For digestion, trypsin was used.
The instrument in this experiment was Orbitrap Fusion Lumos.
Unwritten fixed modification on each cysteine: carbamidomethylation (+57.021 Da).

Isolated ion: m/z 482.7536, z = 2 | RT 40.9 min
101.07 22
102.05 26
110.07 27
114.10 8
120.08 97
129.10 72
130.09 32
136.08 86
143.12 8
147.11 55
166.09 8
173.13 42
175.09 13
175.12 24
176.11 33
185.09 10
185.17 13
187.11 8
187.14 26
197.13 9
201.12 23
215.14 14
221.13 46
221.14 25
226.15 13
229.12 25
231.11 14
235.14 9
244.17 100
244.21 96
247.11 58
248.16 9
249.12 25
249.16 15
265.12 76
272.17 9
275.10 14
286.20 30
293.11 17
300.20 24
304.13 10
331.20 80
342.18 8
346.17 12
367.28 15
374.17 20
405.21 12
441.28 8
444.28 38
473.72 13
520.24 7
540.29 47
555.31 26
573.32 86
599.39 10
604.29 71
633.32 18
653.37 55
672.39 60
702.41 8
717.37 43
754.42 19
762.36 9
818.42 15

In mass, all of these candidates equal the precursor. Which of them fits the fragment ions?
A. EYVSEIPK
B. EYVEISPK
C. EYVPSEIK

Candidate B. Looking at matched b and y ions, we get 5 for A, 7 for B and 4 for C.

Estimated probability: 99%
Fragment ions:
- y2, 244.17
- immonium Y, 136.08
- y5, 573.32
- y3, 331.20
- a2, 265.12
- y1-H2O, 129.10
- y6, 672.39
- y1, 147.11
- y4, 444.28
- y1-NH3, 130.09
- a1, 102.05
- y5-H2O, 555.31
- b3-H2O, 374.17
- b2, 293.11
- b2-H2O, 275.10
- y2-H2O, 226.15